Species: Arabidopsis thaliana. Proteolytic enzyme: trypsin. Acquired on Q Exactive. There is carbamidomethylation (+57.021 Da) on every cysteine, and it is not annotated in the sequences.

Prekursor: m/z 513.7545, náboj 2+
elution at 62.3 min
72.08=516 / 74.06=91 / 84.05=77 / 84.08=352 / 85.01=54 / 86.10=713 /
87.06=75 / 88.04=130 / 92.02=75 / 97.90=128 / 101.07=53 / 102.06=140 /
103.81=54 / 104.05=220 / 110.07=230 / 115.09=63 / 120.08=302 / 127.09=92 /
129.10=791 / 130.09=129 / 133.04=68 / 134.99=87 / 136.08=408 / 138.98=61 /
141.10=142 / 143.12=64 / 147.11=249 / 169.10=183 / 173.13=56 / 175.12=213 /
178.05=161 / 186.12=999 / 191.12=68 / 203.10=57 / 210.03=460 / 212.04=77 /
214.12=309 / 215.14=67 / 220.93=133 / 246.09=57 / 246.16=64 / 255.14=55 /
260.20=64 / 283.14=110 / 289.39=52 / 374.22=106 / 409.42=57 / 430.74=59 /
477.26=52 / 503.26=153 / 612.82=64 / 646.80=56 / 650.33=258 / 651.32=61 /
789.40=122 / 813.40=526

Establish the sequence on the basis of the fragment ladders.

The precursor ion (m/z 513.7545, charge 2+) has a neutral mass of 1025.494 Da.

Starting from water plus a proton (19.018), the y series reads from the C-terminus:
y1 175.12: +156.10 = R
y2 246.16: +71.04 = A
y3 374.22: +128.06 = Q
y4 503.26: +129.04 = E
y5 650.33: +147.07 = F
y6 813.40: +163.07 = Y
Remaining mass between the last y ion and MH+: 213.10 = a mass that would fit N + V

Result: [gap 213.10]YFEQAR, incomplete where a mass is shown.

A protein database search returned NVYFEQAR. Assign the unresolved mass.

213.10 Da is NV, whose residues add up to 213.111.
Total: 1025.493 Da calculated, 1025.494 Da from the precursor.

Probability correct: 0.99
Identified fragments:
* 175.12 = y1
* 246.16 = y2
* 374.22 = y3
* 503.26 = y4
* 650.33 = y5
* 813.40 = y6
* 214.12 = b2
* 87.06 = a1
* 186.12 = a2
* 72.08 = V immonium
* 84.05 = E-H2O immonium
* 101.07 = Q immonium
* 102.06 = E immonium
* 120.08 = F immonium
* 136.08 = Y immonium